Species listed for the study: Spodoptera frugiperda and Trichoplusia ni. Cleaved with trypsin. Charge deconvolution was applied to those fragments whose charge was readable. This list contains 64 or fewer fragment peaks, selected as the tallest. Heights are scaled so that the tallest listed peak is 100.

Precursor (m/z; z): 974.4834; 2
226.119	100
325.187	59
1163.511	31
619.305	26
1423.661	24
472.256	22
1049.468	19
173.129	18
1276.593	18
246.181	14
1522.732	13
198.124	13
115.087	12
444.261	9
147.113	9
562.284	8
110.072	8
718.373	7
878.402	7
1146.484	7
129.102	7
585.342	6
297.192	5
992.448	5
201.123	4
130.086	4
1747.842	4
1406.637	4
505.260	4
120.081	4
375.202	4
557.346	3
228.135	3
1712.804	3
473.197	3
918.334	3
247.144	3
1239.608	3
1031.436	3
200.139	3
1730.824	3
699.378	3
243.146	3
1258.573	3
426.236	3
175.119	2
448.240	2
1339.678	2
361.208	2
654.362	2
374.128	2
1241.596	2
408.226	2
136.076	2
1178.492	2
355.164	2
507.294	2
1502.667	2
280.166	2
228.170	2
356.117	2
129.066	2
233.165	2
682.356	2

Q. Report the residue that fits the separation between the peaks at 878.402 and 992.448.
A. The step is 114.046; asparagine (N) has residue mass 114.043 and matches it.

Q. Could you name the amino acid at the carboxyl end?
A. K, lysine.

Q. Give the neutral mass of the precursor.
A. The calculation (m/z − 1.00728) × 2 returns 1946.952 Da.

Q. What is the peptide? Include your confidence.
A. TVPQVFINGNC(+57.02)VGGGSDVK
ID confidence: 99%

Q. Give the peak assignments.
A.
ion	m/z
imm F	120.081
y1-H2O	129.102
y1-NH3	130.086
y1	147.113
a2	173.129
int(PQ-CO)	198.124
int(QV-CO)	200.139
b2	201.123
int(PQ)	226.119
int(QV)	228.135
y2-H2O	228.170
y2	246.181
int(VF)	247.144
b3-H2O	280.166
int(VPQ)	325.187
y3	361.208
int(QVF)	375.202
b4-H2O	408.226
b4	426.236
y4	448.240
int(PQVF)	472.256
y5	505.260
b5-H2O	507.294
y6	562.284
int(PQVFI)	585.342
y7	619.305
b6-H2O	654.362
int(PQVFIN)	699.378
y8	718.373
y9	878.402
y10	992.448
y11	1049.468
y12-NH3	1146.484
y12	1163.511
y13-H2O	1258.573
y13	1276.593
y14-NH3	1406.637
y14	1423.661
y15	1522.732
y17-NH3	1730.824
y17	1747.842